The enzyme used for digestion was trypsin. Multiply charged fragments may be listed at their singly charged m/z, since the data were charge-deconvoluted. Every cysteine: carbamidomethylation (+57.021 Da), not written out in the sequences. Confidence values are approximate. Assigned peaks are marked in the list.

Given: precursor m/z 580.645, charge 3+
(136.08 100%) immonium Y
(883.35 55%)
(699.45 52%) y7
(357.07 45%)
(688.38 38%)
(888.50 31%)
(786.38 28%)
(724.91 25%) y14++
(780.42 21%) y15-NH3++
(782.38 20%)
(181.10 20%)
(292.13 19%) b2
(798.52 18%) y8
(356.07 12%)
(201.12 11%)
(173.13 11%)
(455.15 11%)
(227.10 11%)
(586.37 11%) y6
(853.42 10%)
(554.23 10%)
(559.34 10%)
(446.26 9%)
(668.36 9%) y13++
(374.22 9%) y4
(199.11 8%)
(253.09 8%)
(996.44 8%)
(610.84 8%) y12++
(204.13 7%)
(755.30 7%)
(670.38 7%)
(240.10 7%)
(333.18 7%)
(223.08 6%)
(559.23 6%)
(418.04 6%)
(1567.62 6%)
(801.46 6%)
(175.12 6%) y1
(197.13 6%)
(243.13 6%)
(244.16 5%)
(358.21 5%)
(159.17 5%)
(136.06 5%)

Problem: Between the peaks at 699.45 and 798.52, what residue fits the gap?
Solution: The gap equals 99.07 and corresponds to valine (V), which has a residue mass of 99.07.

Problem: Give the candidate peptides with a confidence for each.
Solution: YQLDNGNHVIVLAAGR - 99%

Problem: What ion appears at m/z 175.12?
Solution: Peak m/z 175.12 -> y1: the last residue (R), charge 1+.

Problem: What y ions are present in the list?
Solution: y1, y4, y6, y7, y8, y12, y13 and y14.

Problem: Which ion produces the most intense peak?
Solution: Ion immonium Y is the peak at m/z 136.08: the immonium ion of tyrosine.